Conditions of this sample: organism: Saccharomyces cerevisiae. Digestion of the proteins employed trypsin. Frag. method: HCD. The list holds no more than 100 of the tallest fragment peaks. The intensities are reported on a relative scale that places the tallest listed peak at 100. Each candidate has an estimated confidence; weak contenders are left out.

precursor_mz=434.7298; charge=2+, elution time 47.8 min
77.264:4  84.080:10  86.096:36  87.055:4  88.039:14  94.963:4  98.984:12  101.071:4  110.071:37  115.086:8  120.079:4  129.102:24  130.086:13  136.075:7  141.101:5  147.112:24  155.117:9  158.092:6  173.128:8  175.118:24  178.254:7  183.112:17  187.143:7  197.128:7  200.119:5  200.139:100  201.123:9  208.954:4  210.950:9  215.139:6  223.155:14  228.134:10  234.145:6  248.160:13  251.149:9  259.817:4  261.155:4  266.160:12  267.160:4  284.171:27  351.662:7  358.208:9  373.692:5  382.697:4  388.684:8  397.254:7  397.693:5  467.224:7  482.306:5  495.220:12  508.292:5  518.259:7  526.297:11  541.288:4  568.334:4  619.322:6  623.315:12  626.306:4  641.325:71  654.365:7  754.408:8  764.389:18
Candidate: NIDELHK (0.99)
Theoretical neutral mass: 867.4450 Da
Error: +0.0 ppm
Observed mass: 867.445 Da
Residues whose order the peaks leave open: none
Ions assigned: K-NH3 immonium at 84.08, L/I immonium at 86.10, a1+ at 87.06, D immonium at 88.04, H immonium at 110.07, y1-H2O+ at 129.10, y1-NH3+ at 130.09, y1+ at 147.11, a2+ at 200.14, internal LH-CO at 223.16, b2+ at 228.13, internal LH at 251.15, y2-H2O+ at 266.16, y2+ at 284.17, y3+ at 397.25, internal DELH at 495.22, y4-H2O+ at 508.29, y4+ at 526.30, y5-H2O+ at 623.32, y5+ at 641.33, y6+ at 754.41